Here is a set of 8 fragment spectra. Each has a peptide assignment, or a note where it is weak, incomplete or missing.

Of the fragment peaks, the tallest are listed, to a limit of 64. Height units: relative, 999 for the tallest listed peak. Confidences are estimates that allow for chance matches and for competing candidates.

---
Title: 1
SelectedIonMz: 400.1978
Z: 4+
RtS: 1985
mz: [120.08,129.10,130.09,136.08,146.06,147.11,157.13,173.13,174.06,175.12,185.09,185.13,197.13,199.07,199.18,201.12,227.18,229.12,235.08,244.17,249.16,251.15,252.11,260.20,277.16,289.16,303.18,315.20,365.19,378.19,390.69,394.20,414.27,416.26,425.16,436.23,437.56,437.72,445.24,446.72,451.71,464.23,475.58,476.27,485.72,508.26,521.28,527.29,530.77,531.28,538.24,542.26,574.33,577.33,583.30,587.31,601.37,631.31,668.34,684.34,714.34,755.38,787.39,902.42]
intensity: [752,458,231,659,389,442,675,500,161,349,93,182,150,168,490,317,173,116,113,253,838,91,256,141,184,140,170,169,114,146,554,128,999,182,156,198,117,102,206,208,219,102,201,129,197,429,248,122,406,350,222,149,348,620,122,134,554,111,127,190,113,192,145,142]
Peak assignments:
146.06  a1
174.06  b1
175.12  y1
303.18  y2
378.19  y6++
416.26  y3
425.16  b3
437.56  y11+++
437.72  y7-H2O++
446.72  y7++
475.58  y12+++
530.77  y9++
538.24  b4
587.31  y10++
668.34  y5
755.38  y6
Peptide: (ac)-MNHLPAHSHDLQR
Est. probability: 0.99
Runners-up: none
Backbone bonds with an ion: 10 of 12

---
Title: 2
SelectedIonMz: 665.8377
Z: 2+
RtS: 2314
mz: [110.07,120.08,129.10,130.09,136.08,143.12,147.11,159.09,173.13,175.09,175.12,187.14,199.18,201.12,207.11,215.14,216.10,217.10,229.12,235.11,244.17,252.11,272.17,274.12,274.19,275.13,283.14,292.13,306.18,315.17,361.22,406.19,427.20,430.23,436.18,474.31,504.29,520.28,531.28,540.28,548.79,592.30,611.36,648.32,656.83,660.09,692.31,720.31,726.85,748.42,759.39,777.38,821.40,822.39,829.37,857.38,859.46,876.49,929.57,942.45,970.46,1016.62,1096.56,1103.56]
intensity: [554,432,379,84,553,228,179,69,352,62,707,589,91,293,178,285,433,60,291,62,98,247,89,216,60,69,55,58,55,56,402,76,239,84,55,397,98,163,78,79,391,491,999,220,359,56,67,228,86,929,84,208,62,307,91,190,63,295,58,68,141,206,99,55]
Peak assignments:
110.07  immonium H
120.08  immonium F
136.08  immonium Y
173.13  int. LS-CO
175.12  y1
201.12  int. LS
207.11  a2
217.10  b2-H2O
235.11  b2
274.12  b3-H2O
274.19  y2
275.13  int. HH
292.13  b3
306.18  y5++
361.22  y3
430.23  y7-NH3++
436.18  int. SGYQ
474.31  y4
520.28  y8++
540.28  y9-NH3++
548.79  y9++
592.30  y10++
611.36  y5
656.83  prec-H2O++
692.31  a6
720.31  b6
748.42  y6
857.38  b7
859.46  y7-NH3
876.49  y7
970.46  b8
1096.56  y9
Peptide: FSGYQHHLSVR
Est. probability: 0.99
Runners-up: none
Backbone bonds with an ion: 10 of 10

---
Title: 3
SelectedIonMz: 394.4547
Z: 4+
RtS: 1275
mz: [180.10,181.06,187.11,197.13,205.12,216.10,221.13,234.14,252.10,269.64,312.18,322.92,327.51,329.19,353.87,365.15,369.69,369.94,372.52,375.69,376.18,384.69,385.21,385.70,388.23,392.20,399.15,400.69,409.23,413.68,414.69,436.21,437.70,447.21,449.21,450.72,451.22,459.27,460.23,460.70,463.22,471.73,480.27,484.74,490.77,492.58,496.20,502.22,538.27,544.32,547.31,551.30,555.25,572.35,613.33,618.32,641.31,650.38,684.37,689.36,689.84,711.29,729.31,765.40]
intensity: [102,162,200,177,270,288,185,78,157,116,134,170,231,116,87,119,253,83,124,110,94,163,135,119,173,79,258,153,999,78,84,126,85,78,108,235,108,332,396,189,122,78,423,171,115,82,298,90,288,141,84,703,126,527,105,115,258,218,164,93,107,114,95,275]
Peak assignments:
197.13  b2
205.12  y3++
312.18  y2
327.51  y9+++
369.69  y14++++
369.94  y14++++ M+1
392.20  y3-NH3
399.15  int. PGED
409.23  y3
460.23  y13+++
463.22  b9++
480.27  y4
490.77  y9++
492.58  y14+++
496.20  int. PPGED
551.30  y5
641.31  y12++
650.38  y6
689.84  y13++
765.40  y7
Peptide: VPPGEDSKDVAAPHR
Est. probability: 0.99
Runners-up: none
Backbone bonds with an ion: 10 of 14

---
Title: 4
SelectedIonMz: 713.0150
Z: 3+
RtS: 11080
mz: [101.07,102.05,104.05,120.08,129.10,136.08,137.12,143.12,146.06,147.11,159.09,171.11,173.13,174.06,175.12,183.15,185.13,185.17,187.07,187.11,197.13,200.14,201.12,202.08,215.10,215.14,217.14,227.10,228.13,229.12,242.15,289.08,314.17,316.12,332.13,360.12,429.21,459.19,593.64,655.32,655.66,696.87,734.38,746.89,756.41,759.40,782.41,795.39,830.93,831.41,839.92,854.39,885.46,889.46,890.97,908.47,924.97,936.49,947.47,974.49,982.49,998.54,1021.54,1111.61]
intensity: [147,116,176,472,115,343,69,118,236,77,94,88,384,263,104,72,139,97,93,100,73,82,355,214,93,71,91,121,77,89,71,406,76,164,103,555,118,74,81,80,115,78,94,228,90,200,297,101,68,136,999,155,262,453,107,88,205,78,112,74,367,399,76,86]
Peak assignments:
101.07  immonium Q
102.05  immonium E
104.05  immonium M
143.12  int. AV-CO
146.06  a1
171.11  int. AV
173.13  int. LS-CO
174.06  b1
175.12  y1
187.07  int. DA
187.11  int. VD-CO
201.12  int. LS
215.10  int. VD
289.08  b2
332.13  a3
360.12  b3
459.19  b4
655.32  y17+++
655.66  y17+++ M+1
746.89  y12++
782.41  y13++
831.41  y14-NH3++
839.92  y14++
889.46  y15++
924.97  y16++
982.49  y17++
Peptide: (ac)-MDAVDATMEKLRAQC(cam)LSR
Est. probability: 0.90
Runners-up: none
Backbone bonds with an ion: 7 of 17

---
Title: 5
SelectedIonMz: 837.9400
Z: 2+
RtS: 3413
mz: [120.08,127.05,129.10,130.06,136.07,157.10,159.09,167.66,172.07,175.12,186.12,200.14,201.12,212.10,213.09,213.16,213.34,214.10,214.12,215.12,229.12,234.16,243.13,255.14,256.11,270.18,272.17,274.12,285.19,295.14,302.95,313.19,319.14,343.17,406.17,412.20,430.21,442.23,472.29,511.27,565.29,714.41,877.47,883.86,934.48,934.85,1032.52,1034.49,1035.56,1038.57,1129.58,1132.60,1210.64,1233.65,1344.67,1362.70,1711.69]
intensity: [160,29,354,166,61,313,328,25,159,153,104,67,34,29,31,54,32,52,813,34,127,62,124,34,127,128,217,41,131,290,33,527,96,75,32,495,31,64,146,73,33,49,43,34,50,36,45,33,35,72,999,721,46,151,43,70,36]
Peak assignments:
136.07  immonium Y
175.12  y1
186.12  a2
201.12  int. SL
213.16  int. LV
214.12  b2
229.12  int. VE
243.13  int. IE
255.14  y2-NH3
272.17  y2
285.19  a3
313.19  b3
442.23  b4
472.29  y4
714.41  y6
877.47  y7
1132.60  y10
1233.65  y11
1344.67  y12-H2O
1362.70  y12
Peptide: (carb)-GLVETPTGYIESLPR
Est. probability: 0.99
Runners-up: none
Backbone bonds with an ion: 9 of 14

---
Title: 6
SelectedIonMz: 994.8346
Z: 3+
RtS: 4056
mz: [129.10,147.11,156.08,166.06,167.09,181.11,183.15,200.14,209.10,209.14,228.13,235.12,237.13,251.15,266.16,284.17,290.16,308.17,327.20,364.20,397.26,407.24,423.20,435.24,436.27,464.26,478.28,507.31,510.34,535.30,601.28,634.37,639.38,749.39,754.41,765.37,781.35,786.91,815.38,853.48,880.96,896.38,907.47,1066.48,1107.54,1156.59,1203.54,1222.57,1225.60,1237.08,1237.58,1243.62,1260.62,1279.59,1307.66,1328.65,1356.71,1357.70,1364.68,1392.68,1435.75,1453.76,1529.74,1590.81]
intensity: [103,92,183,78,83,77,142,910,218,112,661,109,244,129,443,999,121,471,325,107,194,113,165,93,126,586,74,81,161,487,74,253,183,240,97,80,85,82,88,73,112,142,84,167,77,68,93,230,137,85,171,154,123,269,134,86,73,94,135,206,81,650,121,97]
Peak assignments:
129.10  y1-H2O
147.11  y1
266.16  y2-H2O
284.17  y2
308.17  int. VHA
397.26  y3
407.24  int. VVHA
423.20  int. HAVD
435.24  int. HPLS
510.34  y4
601.28  int. PLSSSE
639.38  y5
754.41  y6
786.91  y14-H2O++
853.48  y7
880.96  y16++
1156.59  y10
1225.60  y11-H2O
1243.62  y11
1328.65  y25++
1356.71  y12
1357.70  y12 M+1
1435.75  y13-H2O
1453.76  y13
1590.81  y14
Peptide: KVVHAVDGTAEN(deam)GIHPLSSSEVDELIHK
Est. probability: 0.85
Runners-up: none of these (0.15)
Backbone bonds with an ion: 14 of 27

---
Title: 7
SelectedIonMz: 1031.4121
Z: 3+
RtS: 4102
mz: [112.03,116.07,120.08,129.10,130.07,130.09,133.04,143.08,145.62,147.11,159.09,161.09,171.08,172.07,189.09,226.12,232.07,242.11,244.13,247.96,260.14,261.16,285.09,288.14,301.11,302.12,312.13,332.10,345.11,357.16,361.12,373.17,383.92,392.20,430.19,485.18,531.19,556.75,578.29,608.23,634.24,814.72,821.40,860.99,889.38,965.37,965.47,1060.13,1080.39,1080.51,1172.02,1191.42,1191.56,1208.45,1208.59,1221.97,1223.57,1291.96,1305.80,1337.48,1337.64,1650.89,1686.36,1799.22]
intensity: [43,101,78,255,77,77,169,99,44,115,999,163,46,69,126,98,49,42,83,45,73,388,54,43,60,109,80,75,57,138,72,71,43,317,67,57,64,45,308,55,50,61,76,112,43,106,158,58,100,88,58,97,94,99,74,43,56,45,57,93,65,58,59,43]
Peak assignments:
120.08  immonium F
129.10  y1-H2O
130.09  y1-NH3
133.04  immonium C(cam)
147.11  y1
159.09  immonium W
161.09  a2
171.08  b2-H2O
172.07  int. GN
189.09  b2
232.07  int. C(cam)A
244.13  y2-NH3
260.14  int. TW-CO
261.16  y2
288.14  int. TW
301.11  int. EGN
302.12  int. WD
332.10  int. GNC(cam)
345.11  int. DND
357.16  b3-H2O
361.12  int. C(cam)AE
373.17  int. WW
392.20  y3
Peptide: STWDNDNDKFEGNC(cam)AEQDGSGWWMNK as its M+1 isotope
Est. probability: 0.55
Runners-up: none of these (0.45)

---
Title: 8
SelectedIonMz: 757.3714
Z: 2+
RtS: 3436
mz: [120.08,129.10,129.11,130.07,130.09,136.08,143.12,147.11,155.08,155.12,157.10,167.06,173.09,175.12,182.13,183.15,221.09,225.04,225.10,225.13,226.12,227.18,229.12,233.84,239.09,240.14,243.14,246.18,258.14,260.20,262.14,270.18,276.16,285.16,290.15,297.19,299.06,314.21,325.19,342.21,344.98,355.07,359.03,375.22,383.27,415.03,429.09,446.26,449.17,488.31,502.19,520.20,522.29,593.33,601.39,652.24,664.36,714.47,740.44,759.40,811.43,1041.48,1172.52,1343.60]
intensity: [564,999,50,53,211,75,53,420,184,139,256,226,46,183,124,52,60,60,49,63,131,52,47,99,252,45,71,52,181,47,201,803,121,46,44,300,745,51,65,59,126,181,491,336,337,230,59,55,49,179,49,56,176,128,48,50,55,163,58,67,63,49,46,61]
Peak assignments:
120.08  immonium F
129.10  y1-H2O
130.09  y1-NH3
147.11  y1
225.13  b2-H2O
226.12  b2-NH3
243.14  b2
258.14  y2-H2O
276.16  y2
290.15  int. FAA
325.19  b3-NH3
342.21  b3
375.22  y3
449.17  int. DDFA
522.29  y4
593.33  y5
664.36  y6
811.43  y7
1041.48  y9
1172.52  y10
Peptide: (carb)-KAVMDDFAAFVEK
Est. probability: 0.99
Runners-up: none
Backbone bonds with an ion: 10 of 12

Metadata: The origin of the sample is Homo sapiens. Fragmentation was done with HCD.